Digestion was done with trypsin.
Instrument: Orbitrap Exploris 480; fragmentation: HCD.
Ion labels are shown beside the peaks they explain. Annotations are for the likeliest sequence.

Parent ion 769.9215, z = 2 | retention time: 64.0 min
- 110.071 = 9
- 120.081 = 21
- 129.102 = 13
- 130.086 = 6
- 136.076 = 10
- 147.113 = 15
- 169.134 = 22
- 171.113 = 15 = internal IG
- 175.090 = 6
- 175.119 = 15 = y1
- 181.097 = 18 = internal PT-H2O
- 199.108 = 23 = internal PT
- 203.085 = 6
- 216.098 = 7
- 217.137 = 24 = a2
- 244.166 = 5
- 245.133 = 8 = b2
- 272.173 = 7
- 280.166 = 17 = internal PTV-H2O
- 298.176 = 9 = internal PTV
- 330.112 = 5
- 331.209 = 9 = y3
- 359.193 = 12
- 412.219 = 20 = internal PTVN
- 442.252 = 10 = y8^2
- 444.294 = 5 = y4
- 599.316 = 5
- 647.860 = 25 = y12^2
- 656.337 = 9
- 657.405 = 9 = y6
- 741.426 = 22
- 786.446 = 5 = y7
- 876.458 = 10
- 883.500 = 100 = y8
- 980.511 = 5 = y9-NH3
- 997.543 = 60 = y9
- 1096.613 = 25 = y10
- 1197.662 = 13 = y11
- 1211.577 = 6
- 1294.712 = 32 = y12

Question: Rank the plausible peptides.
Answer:
* LMPTVNPENVIGVR, probability 0.99

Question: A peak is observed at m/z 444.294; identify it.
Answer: At m/z 444.294: y4, corresponding to the last 4 residues (IGVR), charge 1+.

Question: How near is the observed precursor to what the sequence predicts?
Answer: From the calculated m/z, 769.9216, an error of -0.1 ppm follows.